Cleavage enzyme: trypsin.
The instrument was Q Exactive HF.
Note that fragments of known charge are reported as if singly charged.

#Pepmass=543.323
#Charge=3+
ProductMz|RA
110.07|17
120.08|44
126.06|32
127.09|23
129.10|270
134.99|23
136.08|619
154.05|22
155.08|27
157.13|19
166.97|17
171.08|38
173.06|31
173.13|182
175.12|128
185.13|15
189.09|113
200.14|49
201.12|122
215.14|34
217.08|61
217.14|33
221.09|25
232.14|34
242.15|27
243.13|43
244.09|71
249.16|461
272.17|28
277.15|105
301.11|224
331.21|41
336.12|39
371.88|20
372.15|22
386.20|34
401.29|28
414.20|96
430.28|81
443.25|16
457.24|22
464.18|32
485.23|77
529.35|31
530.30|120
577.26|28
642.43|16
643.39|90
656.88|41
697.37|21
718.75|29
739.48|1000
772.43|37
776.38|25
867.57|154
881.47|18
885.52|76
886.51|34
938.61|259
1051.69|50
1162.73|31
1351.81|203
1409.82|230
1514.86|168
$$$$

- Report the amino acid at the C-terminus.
  That is arginine (R).

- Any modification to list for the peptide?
  No, none to report.

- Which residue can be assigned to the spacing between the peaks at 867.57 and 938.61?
  Here the gap is 71.04, a match for alanine (A) with its residue mass of 71.04.

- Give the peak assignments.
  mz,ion
175.12,y_1 +R
401.29,y_3 +II
642.43,y_6 +GAI
739.48,y_7 +P
867.57,y_8 +K
938.61,y_9 +A
1051.69,y_10 +L
1351.81,y_13 +GDQ
1514.86,y_14 +Y
277.15,b_2 +IY
577.26,b_5 +GDQ
1162.73,y_11-17
249.16,a_2
127.09,int PG-28
155.08,int PG
157.13,int LA-28
173.06,int GD
185.13,int LA
200.14,int AK
221.09,int YG
242.15,int QL
244.09,int DQ
301.11,int GDQ
336.12,int YGD
414.20,int GDQL
464.18,int YGDQ
136.08,immonium Y

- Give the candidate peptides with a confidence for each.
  {"IYGDQLAKPGAIIIR": 0.99}

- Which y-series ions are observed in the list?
  y1, y3, y6, y7, y8, y9, y10, y13 and y14.

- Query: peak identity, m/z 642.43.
  The peak at m/z 642.43 is y_6: the last 6 residues (GAIIIR), charge 1+.